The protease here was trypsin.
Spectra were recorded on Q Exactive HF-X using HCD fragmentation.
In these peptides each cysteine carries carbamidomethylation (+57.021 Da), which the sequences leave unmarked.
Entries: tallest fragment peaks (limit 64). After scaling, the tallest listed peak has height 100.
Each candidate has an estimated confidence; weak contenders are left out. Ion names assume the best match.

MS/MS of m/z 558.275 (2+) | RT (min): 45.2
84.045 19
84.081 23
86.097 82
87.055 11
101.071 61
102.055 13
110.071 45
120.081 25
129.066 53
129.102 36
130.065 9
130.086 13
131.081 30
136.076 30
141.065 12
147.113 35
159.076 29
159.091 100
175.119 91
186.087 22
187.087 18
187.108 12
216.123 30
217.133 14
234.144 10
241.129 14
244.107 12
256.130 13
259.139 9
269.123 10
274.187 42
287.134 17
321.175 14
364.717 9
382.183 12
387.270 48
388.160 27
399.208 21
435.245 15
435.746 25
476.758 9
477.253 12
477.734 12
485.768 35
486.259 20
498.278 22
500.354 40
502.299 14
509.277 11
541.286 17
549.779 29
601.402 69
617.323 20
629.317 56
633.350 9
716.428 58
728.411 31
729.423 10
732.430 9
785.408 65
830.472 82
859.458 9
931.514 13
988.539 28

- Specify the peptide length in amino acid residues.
  10 residues long.

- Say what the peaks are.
  y1 at 175.119 | y3 at 399.208 | y4 at 498.278 | y5 at 629.317 | y7 at 785.408 | b4 at 388.160 | y3-NH3 at 382.183 | y8-NH3 2+ at 477.734 | H immonium at 110.071 | W immonium at 159.091

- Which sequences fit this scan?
  1. SGWGVMVSHR 99%

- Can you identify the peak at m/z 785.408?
  The peak at m/z 785.408 comes from y7, that is, the last 7 residues (GVMVSHR), charge 1+.

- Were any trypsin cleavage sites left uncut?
  It has none.

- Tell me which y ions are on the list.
  y1, y3, y4, y5 and y7.

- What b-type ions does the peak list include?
  b4.